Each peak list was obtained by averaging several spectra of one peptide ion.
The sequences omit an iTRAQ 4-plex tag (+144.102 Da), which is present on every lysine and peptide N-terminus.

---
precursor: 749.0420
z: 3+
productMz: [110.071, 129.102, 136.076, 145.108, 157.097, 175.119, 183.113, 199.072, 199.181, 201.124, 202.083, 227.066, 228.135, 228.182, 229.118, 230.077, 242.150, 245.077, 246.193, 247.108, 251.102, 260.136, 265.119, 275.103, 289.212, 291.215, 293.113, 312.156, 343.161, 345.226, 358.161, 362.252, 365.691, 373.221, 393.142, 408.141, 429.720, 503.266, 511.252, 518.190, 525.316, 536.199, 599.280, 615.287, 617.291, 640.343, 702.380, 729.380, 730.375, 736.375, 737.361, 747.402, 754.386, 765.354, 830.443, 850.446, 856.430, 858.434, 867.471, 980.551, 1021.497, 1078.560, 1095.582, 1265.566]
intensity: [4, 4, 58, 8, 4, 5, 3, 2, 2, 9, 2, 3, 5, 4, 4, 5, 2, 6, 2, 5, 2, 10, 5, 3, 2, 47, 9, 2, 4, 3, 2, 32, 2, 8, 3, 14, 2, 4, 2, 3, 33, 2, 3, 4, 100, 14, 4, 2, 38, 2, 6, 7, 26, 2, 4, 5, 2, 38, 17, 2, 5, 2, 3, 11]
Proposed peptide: DIEDIQYEDILNDYAK
Posterior probability: 0.99
Modified residues: only the fixed ones
Elemental formula: C94[13C]6H153N21[15N]2O35
Calculated mass: 2244.1041 Da
Intensity explained: 89%
Cleavages seen: 14 of 15
Order not shown by the fragments: E3-D4
Labelled peaks: 136.076 Y immonium, 145.108 intact tag, 201.124 DI-CO internal, 202.083 ND-CO internal, 227.066 ED-H2O internal, 228.135 LN internal, 229.118 DI internal, 230.077 ND internal, 242.150 IQ internal, 245.077 ED internal, 260.136 b1, 265.119 YE-CO internal, 275.103 YE-H2O internal, 291.215 y1, 293.113 YE internal, 343.161 LND internal, 345.226 a2, 358.161 IED internal, 362.252 y2, 373.221 b2, 393.142 NDY internal, 408.141 YED internal, 525.316 y3, 536.199 QYED internal, 599.280 b4-H2O, 617.291 b4, 640.343 y4, 702.380 a5, 730.375 b5, 736.375 y5-H2O, 737.361 y5-NH3, 754.386 y5, 830.443 a6, 850.446 y6-NH3, 858.434 b6, 867.471 y6, 980.551 y7, 1021.497 b7, 1078.560 y8-NH3, 1095.582 y8, 1265.566 b9

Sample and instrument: organism=Plasmodium falciparum. MS/MS fragmentation: HCD.